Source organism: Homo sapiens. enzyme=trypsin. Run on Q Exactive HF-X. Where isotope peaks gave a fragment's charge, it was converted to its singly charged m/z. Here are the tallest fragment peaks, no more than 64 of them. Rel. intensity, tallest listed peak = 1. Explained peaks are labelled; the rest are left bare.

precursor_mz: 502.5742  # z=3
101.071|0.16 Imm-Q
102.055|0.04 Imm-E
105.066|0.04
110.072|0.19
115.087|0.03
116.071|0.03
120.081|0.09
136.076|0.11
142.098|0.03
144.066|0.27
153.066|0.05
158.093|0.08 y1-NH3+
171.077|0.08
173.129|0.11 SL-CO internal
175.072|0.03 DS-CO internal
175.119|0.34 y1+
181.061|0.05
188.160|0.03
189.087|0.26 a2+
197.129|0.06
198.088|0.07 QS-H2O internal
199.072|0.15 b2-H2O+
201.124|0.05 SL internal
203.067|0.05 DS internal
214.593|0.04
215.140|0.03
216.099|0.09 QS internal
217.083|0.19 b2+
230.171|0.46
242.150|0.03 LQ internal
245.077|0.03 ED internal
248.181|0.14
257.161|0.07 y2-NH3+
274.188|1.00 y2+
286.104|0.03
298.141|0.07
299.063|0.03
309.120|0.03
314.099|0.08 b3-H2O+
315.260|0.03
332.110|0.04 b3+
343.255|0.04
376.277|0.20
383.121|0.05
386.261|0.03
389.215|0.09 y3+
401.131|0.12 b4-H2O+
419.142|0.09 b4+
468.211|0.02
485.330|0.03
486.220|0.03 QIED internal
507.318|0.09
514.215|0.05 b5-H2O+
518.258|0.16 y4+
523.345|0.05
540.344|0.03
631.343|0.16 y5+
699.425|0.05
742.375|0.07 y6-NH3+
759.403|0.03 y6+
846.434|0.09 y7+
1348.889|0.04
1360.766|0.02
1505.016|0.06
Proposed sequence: DTDSLQSQIEDVR
Est. probability: 99%
Formula: C60H100N18O27; Precursor mass error: +0.2 ppm; Backbone bonds with an ion: 10 of 12; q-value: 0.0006; Source protein: Microtubule-actin cross-linking factor 1, isoforms 1/2/3/4/5 (MACF1, Q9UPN3); Taxon: Homo sapiens; Neutral mass: 1504.701 Da